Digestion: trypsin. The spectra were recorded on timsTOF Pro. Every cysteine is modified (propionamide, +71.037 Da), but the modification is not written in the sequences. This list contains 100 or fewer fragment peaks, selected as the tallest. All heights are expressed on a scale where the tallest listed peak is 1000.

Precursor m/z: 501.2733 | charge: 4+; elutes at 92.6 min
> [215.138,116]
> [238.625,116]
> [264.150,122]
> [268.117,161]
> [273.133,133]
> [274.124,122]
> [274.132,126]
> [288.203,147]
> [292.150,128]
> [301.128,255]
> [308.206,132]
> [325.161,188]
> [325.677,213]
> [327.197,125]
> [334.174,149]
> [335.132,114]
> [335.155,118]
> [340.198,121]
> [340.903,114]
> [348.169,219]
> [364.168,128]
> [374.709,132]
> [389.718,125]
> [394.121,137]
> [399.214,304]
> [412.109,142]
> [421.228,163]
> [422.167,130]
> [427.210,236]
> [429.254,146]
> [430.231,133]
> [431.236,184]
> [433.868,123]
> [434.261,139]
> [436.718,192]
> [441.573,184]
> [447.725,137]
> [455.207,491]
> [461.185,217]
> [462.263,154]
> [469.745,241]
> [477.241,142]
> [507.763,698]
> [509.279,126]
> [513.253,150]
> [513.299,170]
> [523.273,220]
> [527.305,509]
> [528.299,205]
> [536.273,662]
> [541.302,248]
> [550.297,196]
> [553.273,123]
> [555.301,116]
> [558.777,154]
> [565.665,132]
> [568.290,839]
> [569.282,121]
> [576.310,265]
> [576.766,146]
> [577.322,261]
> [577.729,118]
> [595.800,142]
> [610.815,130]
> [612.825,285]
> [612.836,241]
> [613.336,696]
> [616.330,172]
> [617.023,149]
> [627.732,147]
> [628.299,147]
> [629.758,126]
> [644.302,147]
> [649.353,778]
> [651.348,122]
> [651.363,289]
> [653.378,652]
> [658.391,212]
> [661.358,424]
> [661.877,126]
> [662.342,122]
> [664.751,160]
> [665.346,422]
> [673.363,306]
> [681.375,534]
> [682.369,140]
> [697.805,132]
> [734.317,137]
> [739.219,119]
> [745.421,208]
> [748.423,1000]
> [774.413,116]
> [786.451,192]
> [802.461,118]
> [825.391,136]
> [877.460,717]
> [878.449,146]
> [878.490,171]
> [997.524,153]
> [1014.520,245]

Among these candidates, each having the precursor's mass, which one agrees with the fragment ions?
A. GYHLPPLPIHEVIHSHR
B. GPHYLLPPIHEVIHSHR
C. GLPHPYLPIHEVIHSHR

The answer is GPHYLLPPIHEVIHSHR, option B.

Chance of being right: 99%
Marked peaks: 399.21 -> y3; 536.27 -> y4; 649.35 -> y5; 748.42 -> y6; 374.71 -> y6++; 877.46 -> y7; 1014.52 -> y8; 507.76 -> y8++; 612.84 -> y10++; 661.36 -> y11++; 455.21 -> b4; 568.29 -> b5; 681.38 -> b6; 389.72 -> b7++; 430.23 -> y7-H2O++; 555.30 -> y9-H2O++; 274.13 -> b3-H2O; 264.15 -> a3; 427.21 -> a4; 653.38 -> a6